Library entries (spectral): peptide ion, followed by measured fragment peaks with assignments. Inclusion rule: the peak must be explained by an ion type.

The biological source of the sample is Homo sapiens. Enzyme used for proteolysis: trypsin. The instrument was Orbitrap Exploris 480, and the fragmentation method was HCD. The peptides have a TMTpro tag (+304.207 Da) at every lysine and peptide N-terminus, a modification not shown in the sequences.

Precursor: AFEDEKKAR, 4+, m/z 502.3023
    mz:112.087 ab:18 = immonium R-NH3
    mz:120.081 ab:31 = immonium F
    mz:158.093 ab:19 = y1-NH3
    mz:175.119 ab:100 = y1
    mz:305.215 ab:61 = whole tag
    mz:376.252 ab:28 = b1
    mz:523.319 ab:12 = b2
    mz:767.390 ab:16 = b4
Est. probability: 0.99

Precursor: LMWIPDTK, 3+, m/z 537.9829
    mz:159.092 ab:51 = immonium W
    mz:185.092 ab:19 = int. PD-CO
    mz:213.087 ab:20 = int. PD
    mz:305.214 ab:24 = whole tag
    mz:314.135 ab:4 = int. PDT
    mz:373.722 ab:7 = y4-H2O 2+
    mz:382.727 ab:5 = y4 2+
    mz:390.303 ab:18 = a1
    mz:418.298 ab:66 = b1
    mz:451.320 ab:29 = y1
    mz:521.344 ab:10 = a2
    mz:549.339 ab:100 = b2
    mz:552.367 ab:37 = y2
    mz:649.384 ab:6 = y3-H2O
    mz:667.394 ab:35 = y3
    mz:707.423 ab:22 = a3
    mz:735.418 ab:29 = b3
    mz:746.439 ab:5 = y4-H2O
    mz:764.446 ab:27 = y4
Est. probability: 0.99